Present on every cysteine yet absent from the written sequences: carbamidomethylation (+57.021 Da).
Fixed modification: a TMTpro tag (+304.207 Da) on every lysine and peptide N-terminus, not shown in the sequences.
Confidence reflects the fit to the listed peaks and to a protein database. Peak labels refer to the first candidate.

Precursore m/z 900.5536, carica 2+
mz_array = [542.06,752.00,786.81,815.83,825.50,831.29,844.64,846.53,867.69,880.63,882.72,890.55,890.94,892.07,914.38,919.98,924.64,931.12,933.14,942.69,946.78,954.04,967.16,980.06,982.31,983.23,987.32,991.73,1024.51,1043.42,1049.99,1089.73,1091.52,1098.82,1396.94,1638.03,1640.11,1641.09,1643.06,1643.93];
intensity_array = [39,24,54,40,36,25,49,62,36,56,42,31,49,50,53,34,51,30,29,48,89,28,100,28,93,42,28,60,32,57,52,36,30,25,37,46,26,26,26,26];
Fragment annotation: {"914.38": "y8", "1098.82": "y10", "1396.94": "y13"}
Assignment: VQGLALYAPVVLPR
Assignment confidence: 30%
Neutral mass: 1799.093 Da

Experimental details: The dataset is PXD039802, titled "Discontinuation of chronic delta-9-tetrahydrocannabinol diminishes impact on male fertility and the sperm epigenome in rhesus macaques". The sample was taken from Macaca mulatta. The sample: run type: fraction series; material: seminal fluid; mixed conditions: pre-THC, moderate THC, heavy THC and post-discontinuation samples plus pooled reference. The proteins underwent trypsin digestion. The measurements were made on Orbitrap Fusion. MS2 resolution: low (0.5 m/z tolerance).